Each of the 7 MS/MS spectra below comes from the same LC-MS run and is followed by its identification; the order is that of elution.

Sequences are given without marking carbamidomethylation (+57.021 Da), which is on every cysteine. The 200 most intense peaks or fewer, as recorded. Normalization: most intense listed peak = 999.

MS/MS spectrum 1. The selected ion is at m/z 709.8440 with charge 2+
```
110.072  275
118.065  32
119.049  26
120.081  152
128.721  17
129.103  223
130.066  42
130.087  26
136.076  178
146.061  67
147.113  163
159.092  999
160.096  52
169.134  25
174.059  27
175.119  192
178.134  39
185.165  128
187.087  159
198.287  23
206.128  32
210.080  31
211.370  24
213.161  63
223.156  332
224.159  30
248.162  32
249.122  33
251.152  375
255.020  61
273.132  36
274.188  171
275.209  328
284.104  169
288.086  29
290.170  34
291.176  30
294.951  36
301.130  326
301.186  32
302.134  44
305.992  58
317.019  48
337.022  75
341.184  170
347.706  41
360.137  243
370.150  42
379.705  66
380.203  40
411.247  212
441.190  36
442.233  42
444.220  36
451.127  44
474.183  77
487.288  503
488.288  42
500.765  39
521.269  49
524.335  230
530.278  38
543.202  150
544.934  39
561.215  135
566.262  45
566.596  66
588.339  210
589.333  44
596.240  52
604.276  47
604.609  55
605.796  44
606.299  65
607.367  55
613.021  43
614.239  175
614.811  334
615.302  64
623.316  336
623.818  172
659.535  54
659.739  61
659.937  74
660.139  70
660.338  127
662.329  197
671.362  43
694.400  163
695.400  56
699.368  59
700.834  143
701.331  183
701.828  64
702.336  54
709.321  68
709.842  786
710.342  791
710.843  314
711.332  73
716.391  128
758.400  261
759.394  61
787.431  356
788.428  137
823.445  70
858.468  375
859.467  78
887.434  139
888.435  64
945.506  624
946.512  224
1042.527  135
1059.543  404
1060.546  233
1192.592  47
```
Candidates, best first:
#1 [Acetyl]-MWNSAAQTPDKK 99%
Fragment ions:
129.10 → y1-H2O
130.09 → y1-NH3
146.06 → a1
147.11 → y1
159.09 → immonium W
160.10 → immonium W 13C
174.06 → b1
275.21 → y2
301.13 → int. WN
302.13 → int. WN 13C
341.18 → int. PDK
360.14 → b2
442.23 → int. TPDK
474.18 → b3
487.29 → y4
488.29 → y4 13C
521.27 → y10-H2O^2
530.28 → y10^2
543.20 → b4-H2O
561.22 → b4
588.34 → y5
614.24 → b5-H2O
614.81 → y11-NH3^2
623.32 → y11^2
623.82 → y11^2 13C
699.37 → y6-NH3
700.83 → precursor-H2O^2
701.33 → precursor-NH3^2
701.83 → precursor-NH3^2 13C
709.84 → precursor^2
710.34 → precursor^2 13C
710.84 → precursor^2 13C2
716.39 → y6
787.43 → y7
788.43 → y7 13C
858.47 → y8
859.47 → y8 13C
945.51 → y9
946.51 → y9 13C
1042.53 → y10-NH3
1059.54 → y10
1060.55 → y10 13C

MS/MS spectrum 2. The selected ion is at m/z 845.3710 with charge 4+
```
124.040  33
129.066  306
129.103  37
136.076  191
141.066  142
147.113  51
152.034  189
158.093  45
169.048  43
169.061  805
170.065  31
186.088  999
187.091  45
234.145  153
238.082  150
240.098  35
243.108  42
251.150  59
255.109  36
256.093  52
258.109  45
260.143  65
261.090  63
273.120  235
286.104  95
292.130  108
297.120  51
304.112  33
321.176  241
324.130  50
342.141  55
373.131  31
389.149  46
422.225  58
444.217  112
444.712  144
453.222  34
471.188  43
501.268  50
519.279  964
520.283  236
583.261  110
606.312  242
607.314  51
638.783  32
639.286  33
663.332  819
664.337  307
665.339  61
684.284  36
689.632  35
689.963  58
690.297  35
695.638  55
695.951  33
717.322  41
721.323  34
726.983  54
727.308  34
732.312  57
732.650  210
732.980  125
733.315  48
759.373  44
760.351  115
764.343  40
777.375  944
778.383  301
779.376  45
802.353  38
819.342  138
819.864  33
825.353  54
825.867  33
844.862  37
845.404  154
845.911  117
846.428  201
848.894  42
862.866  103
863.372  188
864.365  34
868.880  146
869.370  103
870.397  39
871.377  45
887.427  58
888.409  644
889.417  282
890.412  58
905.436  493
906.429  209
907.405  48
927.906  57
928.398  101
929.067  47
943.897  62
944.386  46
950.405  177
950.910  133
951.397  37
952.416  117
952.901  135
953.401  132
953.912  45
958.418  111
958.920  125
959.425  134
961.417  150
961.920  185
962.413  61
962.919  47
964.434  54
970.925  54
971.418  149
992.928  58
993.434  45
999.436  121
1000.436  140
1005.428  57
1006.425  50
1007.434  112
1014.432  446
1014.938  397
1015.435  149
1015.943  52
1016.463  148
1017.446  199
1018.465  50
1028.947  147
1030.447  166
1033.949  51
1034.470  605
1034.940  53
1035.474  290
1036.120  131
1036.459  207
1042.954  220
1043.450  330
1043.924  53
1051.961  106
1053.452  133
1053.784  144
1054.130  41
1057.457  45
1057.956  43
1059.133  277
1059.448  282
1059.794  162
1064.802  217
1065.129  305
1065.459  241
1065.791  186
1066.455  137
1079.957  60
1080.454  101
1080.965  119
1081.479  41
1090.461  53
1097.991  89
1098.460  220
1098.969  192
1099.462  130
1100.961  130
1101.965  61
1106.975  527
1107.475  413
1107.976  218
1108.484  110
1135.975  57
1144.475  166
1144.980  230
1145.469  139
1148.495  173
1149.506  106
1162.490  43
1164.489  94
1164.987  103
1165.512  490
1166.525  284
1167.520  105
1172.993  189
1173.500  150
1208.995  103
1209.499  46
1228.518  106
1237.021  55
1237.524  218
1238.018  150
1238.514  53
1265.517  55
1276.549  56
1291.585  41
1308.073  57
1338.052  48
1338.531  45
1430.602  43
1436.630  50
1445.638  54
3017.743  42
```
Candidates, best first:
#1 GQSSESGIEEELHHESGQYQMEQNGSPTSSK picked at isotope +1 90%
Fragment ions:
129.10 → y1-H2O
136.08 → immonium Y
147.11 → y1
158.09 → a2
169.06 → b2-NH3
170.07 → b2-NH3 13C
186.09 → b2
187.09 → b2 13C
234.15 → y2
240.10 → int. EQ-H2O
243.11 → int. QN
251.15 → int. LH
255.11 → b3-H2O
256.09 → b3-NH3
258.11 → int. EQ
260.14 → y5^2
261.09 → int. ME
273.12 → b3
292.13 → int. QY
321.18 → y3
342.14 → b4-H2O
389.15 → int. QME
422.23 → y4
444.22 → y9-H2O^2
444.71 → y9-NH3^2
453.22 → y9^2
471.19 → b5-H2O
501.27 → y5-H2O
519.28 → y5
520.28 → y5 13C
583.26 → y11^2
606.31 → y6
607.31 → y6 13C
638.78 → y12-NH3^2
639.29 → y12-NH3^2 13C
663.33 → y7
664.34 → y7 13C
665.34 → y7 13C2
695.64 → b19^3
759.37 → y8-H2O
760.35 → y8-NH3
777.38 → y8
778.38 → y8 13C
825.35 → b15^2
868.88 → b16^2
887.43 → y9-H2O
888.41 → y9-NH3
889.42 → y9-NH3 13C
890.41 → y9-NH3 13C2
905.44 → y9
952.42 → b18-H2O^2
952.90 → b18-NH3^2
953.40 → b18-NH3^2 13C
961.42 → b18^2
961.92 → b18^2 13C
1016.46 → y10-H2O
1017.45 → y10-NH3
1033.95 → b19-H2O^2
1034.47 → y10
1035.47 → y10 13C
1042.95 → b19^2
1043.45 → b19^2 13C
1057.46 → y19-H2O^2
1057.96 → y19-H2O^2 13C
1064.80 → y29^3
1065.13 → y29^3 13C
1065.46 → y29^3 13C2
1065.79 → y29^3 13C3
1098.46 → b20-NH3^2
1098.97 → b20-NH3^2 13C
1099.46 → b20-NH3^2 13C2
1106.98 → b20^2
1107.48 → b20^2 13C
1107.98 → b20^2 13C2
1108.48 → b20^2 13C3
1148.50 → y11-NH3
1149.51 → y11-NH3 13C
1165.51 → y11
1166.53 → y11 13C
1167.52 → y11 13C2
1237.02 → b22^2
1237.52 → b22^2 13C
1238.02 → b22^2 13C2
1238.51 → b22^2 13C3
1276.55 → y12-NH3
1436.63 → y26-NH3^2

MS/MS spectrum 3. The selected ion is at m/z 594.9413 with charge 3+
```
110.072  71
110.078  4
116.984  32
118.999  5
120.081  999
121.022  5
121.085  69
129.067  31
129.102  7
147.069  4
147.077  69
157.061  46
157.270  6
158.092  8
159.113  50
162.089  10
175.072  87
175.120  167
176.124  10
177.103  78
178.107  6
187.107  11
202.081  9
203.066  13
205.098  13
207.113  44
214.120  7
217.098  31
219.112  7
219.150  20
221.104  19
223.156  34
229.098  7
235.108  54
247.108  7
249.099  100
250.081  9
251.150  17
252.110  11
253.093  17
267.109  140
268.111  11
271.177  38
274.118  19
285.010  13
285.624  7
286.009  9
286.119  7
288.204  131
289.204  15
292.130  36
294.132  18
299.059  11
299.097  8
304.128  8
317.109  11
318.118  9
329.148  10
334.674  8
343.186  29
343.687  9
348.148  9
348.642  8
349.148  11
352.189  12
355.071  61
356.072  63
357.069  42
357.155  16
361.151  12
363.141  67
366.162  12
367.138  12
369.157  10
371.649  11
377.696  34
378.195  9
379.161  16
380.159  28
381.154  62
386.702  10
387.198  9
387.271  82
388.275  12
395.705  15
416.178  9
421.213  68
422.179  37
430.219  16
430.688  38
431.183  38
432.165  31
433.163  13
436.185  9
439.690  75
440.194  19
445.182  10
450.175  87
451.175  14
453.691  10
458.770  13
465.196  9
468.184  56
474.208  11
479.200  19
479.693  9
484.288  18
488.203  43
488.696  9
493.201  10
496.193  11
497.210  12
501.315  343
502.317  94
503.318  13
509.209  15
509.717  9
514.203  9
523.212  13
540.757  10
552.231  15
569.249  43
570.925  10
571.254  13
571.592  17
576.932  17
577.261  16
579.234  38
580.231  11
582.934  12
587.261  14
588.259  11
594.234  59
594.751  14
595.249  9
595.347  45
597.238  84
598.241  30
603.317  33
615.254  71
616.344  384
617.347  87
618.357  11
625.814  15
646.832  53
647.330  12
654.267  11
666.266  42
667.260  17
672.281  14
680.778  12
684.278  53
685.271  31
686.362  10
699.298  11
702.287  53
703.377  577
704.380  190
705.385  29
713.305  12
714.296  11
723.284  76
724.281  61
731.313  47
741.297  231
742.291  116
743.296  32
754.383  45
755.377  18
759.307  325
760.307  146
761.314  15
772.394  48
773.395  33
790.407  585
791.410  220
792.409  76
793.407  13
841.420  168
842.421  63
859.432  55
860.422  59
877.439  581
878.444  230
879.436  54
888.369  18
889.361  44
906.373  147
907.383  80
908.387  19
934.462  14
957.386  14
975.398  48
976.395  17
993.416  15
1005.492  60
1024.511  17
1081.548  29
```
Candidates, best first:
#1 Q[Deamidated]HNSFSGFSSSDNVLR 98%
Fragment ions:
110.07 → immonium H
120.08 → immonium F
121.09 → immonium F 13C
147.08 → int. SS-CO
157.06 → int. SS-H2O
158.09 → y1-NH3
175.07 → int. SS
175.12 → y1
176.12 → y1 13C
177.10 → int. GF-CO
178.11 → int. GF-CO 13C
202.08 → int. NS
203.07 → int. SD
205.10 → int. GF
207.11 → int. SF-CO
214.12 → int. NV
217.10 → int. SF-H2O
235.11 → int. SF
249.10 → b2-H2O
250.08 → b2-NH3
252.11 → int. HN
267.11 → b2
268.11 → b2 13C
271.18 → y2-NH3
274.12 → int. FSG-H2O
288.20 → y2
289.20 → y2 13C
292.13 → int. FSG
299.10 → int. SDN-H2O
317.11 → int. SDN
329.15 → int. DNV
343.19 → y6-H2O^2
343.69 → y6-H2O^2 13C
352.19 → y6^2
363.14 → b3-H2O
371.65 → b7-NH3^2
379.16 → int. SFSG
380.16 → b7^2
381.15 → b3
386.70 → y7-H2O^2
387.20 → y7-NH3^2
387.27 → y3
388.28 → y3 13C
395.71 → y7^2
416.18 → int. SDNV
430.22 → y8-H2O^2
436.19 → int. NSFS
445.18 → b8-NH3^2
450.18 → b4-H2O
451.18 → b4-H2O 13C
453.69 → b8^2
468.18 → b4
484.29 → y4-NH3
488.20 → b9-H2O^2
488.70 → b9-NH3^2
497.21 → b9^2
501.32 → y4
502.32 → y4 13C
503.32 → y4 13C2
587.26 → a5
597.24 → b5-H2O
598.24 → b5-H2O 13C
615.25 → b5
616.34 → y5
617.35 → y5 13C
684.28 → b6-H2O
702.29 → b6
703.38 → y6
704.38 → y6 13C
705.39 → y6 13C2
731.31 → a7
741.30 → b7-H2O
759.31 → b7
760.31 → b7 13C
761.31 → b7 13C2
772.39 → y7-H2O
773.40 → y7-H2O 13C
790.41 → y7
791.41 → y7 13C
792.41 → y7 13C2
793.41 → y7 13C3
859.43 → y8-H2O
860.42 → y8-NH3
877.44 → y8
878.44 → y8 13C
888.37 → b8-H2O
906.37 → b8
907.38 → b8 13C
908.39 → b8 13C2
975.40 → b9-H2O
976.40 → b9-H2O 13C
993.42 → b9
1024.51 → y9

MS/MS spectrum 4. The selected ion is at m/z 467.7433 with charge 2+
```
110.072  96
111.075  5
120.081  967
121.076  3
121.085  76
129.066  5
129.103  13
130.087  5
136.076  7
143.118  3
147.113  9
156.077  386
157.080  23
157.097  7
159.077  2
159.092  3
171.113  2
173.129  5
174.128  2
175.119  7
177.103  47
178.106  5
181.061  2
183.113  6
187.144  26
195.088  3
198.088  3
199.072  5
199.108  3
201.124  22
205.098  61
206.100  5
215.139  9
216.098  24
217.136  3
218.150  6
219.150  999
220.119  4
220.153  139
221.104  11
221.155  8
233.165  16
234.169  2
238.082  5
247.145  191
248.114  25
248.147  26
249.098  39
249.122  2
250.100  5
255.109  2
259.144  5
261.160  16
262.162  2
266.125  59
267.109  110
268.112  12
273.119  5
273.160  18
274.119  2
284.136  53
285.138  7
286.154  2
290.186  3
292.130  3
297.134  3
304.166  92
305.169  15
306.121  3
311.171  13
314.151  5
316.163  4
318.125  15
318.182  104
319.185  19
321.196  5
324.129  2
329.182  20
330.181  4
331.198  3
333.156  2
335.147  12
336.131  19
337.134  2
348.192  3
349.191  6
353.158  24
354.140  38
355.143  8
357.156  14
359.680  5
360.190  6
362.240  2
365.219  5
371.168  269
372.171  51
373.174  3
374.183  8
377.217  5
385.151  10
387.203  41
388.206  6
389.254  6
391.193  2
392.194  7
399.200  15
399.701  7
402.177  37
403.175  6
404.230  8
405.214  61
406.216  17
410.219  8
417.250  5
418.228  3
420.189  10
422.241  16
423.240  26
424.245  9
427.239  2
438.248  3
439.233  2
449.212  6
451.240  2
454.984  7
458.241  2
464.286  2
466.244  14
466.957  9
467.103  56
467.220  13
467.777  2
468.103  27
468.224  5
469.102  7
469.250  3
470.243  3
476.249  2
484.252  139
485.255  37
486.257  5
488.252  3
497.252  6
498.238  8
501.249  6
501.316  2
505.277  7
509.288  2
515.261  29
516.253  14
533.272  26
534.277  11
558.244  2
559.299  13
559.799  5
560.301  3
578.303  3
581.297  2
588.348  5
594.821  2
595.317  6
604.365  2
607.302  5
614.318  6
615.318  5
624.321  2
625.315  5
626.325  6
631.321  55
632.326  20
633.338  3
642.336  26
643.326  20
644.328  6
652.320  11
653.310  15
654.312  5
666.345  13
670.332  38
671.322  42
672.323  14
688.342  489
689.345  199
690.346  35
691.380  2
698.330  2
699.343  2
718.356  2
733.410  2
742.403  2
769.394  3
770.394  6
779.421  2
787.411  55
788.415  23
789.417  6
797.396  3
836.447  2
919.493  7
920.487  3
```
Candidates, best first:
#1 FVGFISQH 99%
Fragment ions:
110.07 → immonium H
111.08 → immonium H 13C
120.08 → immonium F
121.09 → immonium F 13C
129.10 → int. VG-CO
156.08 → y1
157.08 → y1 13C
157.10 → int. VG
173.13 → int. IS-CO
177.10 → int. GF-CO
178.11 → int. GF-CO 13C
183.11 → int. IS-H2O
198.09 → int. SQ-H2O
201.12 → int. IS
205.10 → int. GF
206.10 → int. GF 13C
216.10 → int. SQ
219.15 → a2
220.15 → a2 13C
221.16 → a2 13C2
233.17 → int. FI-CO
234.17 → int. FI-CO 13C
247.15 → b2
248.15 → b2 13C
261.16 → int. FI
262.16 → int. FI 13C
266.13 → y2-H2O
267.11 → y2-NH3
268.11 → y2-NH3 13C
284.14 → y2
285.14 → y2 13C
286.15 → b3-H2O
304.17 → b3
305.17 → b3 13C
311.17 → int. ISQ-H2O
316.16 → y5^2
318.18 → int. GFI
319.19 → int. GFI 13C
329.18 → int. ISQ
330.18 → int. FIS-H2O
348.19 → int. FIS
353.16 → y3-H2O
354.14 → y3-NH3
355.14 → y3-NH3 13C
371.17 → y3
372.17 → y3 13C
373.17 → y3 13C2
405.21 → int. GFIS
406.22 → int. GFIS 13C
417.25 → int. VGFI
466.24 → y4-H2O
476.25 → int. FISQ
484.25 → y4
485.26 → y4 13C
486.26 → y4 13C2
631.32 → y5
632.33 → y5 13C
633.34 → b6-H2O
670.33 → y6-H2O
671.32 → y6-NH3
672.32 → y6-NH3 13C
688.34 → y6
689.35 → y6 13C
690.35 → y6 13C2
769.39 → y7-H2O
787.41 → y7
788.42 → y7 13C
789.42 → y7 13C2

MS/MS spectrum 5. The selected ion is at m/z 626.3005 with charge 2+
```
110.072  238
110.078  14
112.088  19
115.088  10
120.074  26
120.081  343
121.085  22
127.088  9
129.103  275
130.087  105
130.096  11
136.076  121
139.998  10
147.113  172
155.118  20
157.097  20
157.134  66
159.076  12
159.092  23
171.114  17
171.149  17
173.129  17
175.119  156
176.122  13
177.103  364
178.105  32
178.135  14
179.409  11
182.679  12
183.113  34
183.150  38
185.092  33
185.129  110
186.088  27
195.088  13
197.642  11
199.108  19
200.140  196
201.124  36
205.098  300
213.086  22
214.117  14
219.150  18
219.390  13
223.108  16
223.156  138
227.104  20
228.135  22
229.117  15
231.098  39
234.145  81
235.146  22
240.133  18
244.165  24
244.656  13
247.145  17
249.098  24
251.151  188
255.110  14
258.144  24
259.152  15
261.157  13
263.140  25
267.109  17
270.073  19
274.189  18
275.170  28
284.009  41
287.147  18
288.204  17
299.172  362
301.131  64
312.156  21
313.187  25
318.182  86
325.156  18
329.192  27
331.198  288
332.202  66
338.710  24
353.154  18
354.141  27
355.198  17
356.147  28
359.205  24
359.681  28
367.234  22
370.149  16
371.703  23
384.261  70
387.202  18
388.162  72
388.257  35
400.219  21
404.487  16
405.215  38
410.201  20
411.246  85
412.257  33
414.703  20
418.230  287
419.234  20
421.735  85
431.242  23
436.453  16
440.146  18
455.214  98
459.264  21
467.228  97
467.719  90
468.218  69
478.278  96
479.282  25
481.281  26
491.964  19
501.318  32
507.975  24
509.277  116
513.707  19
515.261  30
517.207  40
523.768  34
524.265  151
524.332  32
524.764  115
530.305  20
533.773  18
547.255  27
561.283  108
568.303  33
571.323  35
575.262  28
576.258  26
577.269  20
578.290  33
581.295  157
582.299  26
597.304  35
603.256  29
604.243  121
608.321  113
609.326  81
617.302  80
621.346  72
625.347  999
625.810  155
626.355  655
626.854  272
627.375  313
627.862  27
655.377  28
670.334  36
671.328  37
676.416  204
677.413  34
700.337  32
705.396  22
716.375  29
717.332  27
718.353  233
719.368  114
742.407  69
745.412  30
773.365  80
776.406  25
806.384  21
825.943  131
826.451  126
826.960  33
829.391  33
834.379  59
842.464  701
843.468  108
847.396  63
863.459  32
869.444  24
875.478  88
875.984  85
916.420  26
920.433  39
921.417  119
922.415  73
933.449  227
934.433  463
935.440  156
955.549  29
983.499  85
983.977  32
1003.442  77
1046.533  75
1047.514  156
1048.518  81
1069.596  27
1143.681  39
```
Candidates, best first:
#1 GFISQ[Deamidated]HYSPSK 90%
Fragment ions:
110.07 → immonium H
120.08 → immonium F
121.09 → immonium F 13C
129.10 → y1-H2O
130.09 → y1-NH3
136.08 → immonium Y
147.11 → y1
157.10 → int. SP-CO
173.13 → int. IS-CO
177.10 → a2
178.11 → a2 13C
183.11 → int. IS-H2O
185.09 → int. SP
201.12 → int. IS
205.10 → b2
234.15 → y2
235.15 → y2 13C
267.11 → int. Q[Deamidated]H
301.13 → int. HY
313.19 → y3-H2O
318.18 → b3
331.20 → y3
332.20 → y3 13C
354.14 → int. SQ[Deamidated]H
359.68 → y6^2
370.15 → int. HYS-H2O
387.20 → b4-H2O
388.16 → int. HYS
400.22 → y4-H2O
405.22 → b4
418.23 → y4
419.23 → y4 13C
467.23 → int. ISQ[Deamidated]H
467.72 → y8^2
468.22 → y8^2 13C
515.26 → y9-H2O^2
517.21 → int. SQ[Deamidated]HY
524.27 → y9^2
524.76 → y9^2 13C
581.30 → y5
582.30 → y5 13C
617.30 → precursor-H2O^2
700.34 → y6-H2O
718.35 → y6
806.38 → a7
829.39 → y7-H2O
834.38 → b7
847.40 → y7
916.42 → y8-H2O
921.42 → b8
922.42 → b8 13C
934.43 → y8
935.44 → y8 13C
1047.51 → y9
1048.52 → y9 13C

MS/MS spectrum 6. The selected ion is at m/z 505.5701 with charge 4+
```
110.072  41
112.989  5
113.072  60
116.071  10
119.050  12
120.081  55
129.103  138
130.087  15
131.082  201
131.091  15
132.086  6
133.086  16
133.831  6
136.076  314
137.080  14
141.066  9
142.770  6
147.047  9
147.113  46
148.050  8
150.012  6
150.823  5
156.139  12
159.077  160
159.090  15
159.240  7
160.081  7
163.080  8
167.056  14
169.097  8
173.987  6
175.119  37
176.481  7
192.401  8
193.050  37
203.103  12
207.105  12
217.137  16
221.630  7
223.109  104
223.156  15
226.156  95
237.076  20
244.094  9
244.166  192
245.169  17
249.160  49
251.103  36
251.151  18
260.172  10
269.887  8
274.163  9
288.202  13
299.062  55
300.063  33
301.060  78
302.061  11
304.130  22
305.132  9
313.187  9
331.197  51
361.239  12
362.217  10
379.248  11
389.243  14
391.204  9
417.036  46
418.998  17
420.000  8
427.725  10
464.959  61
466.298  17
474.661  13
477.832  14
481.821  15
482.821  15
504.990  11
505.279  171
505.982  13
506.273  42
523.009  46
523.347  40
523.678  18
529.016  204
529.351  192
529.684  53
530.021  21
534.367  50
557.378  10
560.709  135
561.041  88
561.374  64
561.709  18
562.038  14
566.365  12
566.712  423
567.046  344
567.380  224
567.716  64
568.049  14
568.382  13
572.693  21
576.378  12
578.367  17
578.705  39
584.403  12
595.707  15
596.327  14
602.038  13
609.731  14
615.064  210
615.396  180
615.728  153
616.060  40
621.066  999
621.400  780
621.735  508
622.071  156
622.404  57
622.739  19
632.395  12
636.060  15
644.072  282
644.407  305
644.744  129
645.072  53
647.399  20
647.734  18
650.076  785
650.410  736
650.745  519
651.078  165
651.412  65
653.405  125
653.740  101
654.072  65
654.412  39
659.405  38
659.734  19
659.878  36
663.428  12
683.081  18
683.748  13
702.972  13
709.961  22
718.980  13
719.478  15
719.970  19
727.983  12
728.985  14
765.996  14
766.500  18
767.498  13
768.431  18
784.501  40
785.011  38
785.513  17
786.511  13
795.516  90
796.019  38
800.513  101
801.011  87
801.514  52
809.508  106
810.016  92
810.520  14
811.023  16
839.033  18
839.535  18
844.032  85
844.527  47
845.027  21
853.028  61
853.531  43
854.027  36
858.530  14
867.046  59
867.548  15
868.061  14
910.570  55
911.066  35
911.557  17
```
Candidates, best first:
#1 ASYLYRVVLLRLKLSPK 99%
Fragment ions:
129.10 → y1-H2O
130.09 → y1-NH3
131.08 → a2
132.09 → a2 13C
136.08 → immonium Y
137.08 → immonium Y 13C
141.07 → b2-H2O
147.11 → y1
159.08 → b2
160.08 → b2 13C
223.11 → int. SY-CO
226.16 → y2-H2O
244.17 → y2
245.17 → y2 13C
251.10 → int. SY
304.13 → b3-H2O
305.13 → b3-H2O 13C
313.19 → y3-H2O
331.20 → y3
474.66 → y12^3
477.83 → y8^2
529.02 → y13^3
529.35 → y13^3 13C
529.68 → y13^3 13C2
530.02 → y13^3 13C3
534.37 → y9^2
566.71 → y14^3
567.05 → y14^3 13C
567.38 → y14^3 13C2
567.72 → y14^3 13C3
621.07 → y15^3
621.40 → y15^3 13C
621.74 → y15^3 13C2
622.07 → y15^3 13C3
650.08 → y16^3
650.41 → y16^3 13C
650.75 → y16^3 13C2
651.08 → y16^3 13C3
702.97 → y12-NH3^2
784.50 → y13-NH3^2

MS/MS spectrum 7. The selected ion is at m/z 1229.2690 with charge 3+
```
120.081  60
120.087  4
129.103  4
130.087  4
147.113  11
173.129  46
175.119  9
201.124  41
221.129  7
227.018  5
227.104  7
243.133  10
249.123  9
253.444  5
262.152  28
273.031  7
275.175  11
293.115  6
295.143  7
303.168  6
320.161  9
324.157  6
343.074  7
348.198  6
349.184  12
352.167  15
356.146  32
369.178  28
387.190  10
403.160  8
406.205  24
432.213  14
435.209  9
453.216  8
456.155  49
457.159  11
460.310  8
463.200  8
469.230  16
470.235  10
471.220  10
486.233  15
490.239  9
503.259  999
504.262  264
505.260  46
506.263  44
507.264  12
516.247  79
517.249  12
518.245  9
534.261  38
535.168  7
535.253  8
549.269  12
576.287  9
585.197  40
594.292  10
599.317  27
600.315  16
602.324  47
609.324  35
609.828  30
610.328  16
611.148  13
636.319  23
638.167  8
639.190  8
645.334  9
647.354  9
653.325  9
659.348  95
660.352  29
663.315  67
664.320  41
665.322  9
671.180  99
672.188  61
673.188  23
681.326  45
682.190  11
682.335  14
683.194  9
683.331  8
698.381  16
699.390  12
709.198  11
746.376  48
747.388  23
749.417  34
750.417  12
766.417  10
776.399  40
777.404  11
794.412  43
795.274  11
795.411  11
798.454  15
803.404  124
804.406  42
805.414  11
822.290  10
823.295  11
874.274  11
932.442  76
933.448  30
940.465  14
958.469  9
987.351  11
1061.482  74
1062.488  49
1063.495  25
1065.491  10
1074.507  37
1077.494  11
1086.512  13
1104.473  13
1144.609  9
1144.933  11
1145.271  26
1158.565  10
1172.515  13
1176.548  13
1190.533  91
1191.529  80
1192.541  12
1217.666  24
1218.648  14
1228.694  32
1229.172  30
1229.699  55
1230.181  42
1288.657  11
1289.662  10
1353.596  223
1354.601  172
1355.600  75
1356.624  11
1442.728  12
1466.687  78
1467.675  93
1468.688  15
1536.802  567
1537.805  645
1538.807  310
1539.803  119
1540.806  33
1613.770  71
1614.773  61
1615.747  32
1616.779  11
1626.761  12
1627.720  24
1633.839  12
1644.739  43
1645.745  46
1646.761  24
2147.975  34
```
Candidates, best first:
#1 VFWETSKGEHLPKSLEGFFIYEEEGSGVPGSSR 90%
Fragment ions:
120.08 → immonium F
173.13 → int. SL-CO
175.12 → y1
201.12 → int. SL
243.13 → int. LE
262.15 → y2
293.12 → int. YE
295.14 → int. FF
349.18 → y3
352.17 → int. GFF
387.19 → int. SLEG
406.21 → y4
463.20 → int. FWE
486.23 → y5-NH3
503.26 → y5
504.26 → y5 13C
505.26 → y5 13C2
602.32 → y6
659.35 → y7
660.35 → y7 13C
663.32 → b5
664.32 → b5 13C
665.32 → b5 13C2
746.38 → y8
803.40 → y9
804.41 → y9 13C
805.41 → y9 13C2
932.44 → y10
933.45 → y10 13C
1061.48 → y11
1062.49 → y11 13C
1063.50 → y11 13C2
1065.49 → y20-NH3^2
1172.52 → y12-H2O
1190.53 → y12
1191.53 → y12 13C
1192.54 → y12 13C2
1353.60 → y13
1354.60 → y13 13C
1355.60 → y13 13C2
1466.69 → y14

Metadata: Biological source: Homo sapiens. Fragmentation = HCD.